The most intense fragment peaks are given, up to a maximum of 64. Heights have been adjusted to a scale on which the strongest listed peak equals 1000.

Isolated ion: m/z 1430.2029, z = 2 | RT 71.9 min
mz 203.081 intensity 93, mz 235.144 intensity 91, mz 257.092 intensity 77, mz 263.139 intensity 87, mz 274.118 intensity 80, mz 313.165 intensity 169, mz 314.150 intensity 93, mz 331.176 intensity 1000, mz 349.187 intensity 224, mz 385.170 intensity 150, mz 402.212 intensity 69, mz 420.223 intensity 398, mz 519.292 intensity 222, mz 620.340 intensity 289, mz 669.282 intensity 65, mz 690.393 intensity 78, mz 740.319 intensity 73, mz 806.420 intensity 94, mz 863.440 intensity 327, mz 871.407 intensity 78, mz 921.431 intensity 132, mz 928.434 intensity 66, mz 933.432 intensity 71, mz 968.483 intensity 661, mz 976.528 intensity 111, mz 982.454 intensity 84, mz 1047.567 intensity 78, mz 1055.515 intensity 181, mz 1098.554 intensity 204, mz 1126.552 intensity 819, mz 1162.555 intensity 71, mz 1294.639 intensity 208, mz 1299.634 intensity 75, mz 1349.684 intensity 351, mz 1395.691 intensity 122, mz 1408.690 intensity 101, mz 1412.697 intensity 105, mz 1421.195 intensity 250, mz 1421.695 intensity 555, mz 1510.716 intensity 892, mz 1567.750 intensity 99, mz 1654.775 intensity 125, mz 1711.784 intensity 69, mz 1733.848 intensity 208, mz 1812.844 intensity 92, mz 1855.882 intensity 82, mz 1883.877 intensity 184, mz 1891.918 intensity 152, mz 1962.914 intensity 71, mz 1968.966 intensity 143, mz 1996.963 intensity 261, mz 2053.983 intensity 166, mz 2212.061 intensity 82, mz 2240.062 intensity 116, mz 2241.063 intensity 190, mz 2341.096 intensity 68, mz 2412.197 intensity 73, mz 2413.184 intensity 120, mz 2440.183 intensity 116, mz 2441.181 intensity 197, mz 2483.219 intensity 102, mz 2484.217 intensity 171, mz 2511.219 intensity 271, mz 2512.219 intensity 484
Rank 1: YVLTGRYDSAPATDGSGTALGWTVAW(+15.99)K
Assignment confidence: fair, 75%
Neutral mass: 2858.391 Da
What each peak is: 331.18 -> y2-H2O, 1510.72 -> b14, 1126.55 -> b10, 968.48 -> b8, 1421.70 -> precursor-NH3 2+, 2512.22 -> b25 iso1, 420.22 -> y3, 1349.68 -> y13, 863.44 -> y7, 620.34 -> y5, 2511.22 -> b25, 1996.96 -> b20, 1421.20 -> precursor-H2O 2+, 349.19 -> y2, 519.29 -> y4, 1294.64 -> b12, 1733.85 -> y17, 1098.55 -> a10, 2441.18 -> b24 iso1, 2241.06 -> b22 iso1, 1883.88 -> b19, 1055.52 -> b9, 2484.22 -> a25 iso1, 2053.98 -> b21, 1891.92 -> y19, 385.17 -> internal PATD, 1968.97 -> a20, 1654.78 -> b16, 1395.69 -> b13, 2413.18 -> a24 iso1, 2240.06 -> b22, 2440.18 -> b24, 976.53 -> y8, 2483.22 -> a25, 1567.75 -> b15, 806.42 -> y6, 1812.84 -> b18, 235.14 -> a2, 263.14 -> b2, 2212.06 -> a22, 1855.88 -> a19, 274.12 -> internal AW(+15.99), 1047.57 -> y9, 690.39 -> b6, 2412.20 -> a24, 1162.56 -> b23-NH3 2+, 933.43 -> b19-H2O 2+, 402.21 -> y3-H2O, 1711.78 -> b17, 2341.10 -> b23

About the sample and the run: Sample organism: Homo sapiens. Sample details: strain: SH-SY5Y; material: cells; genotype: stably expressing Tau minigene; treatment: GAPDH mRNA probe pull-down (control); extract: RNA antisense purification after UV crosslinking. Enzymatic digestion was performed using trypsin. These are HCD spectra acquired on Q Exactive HF.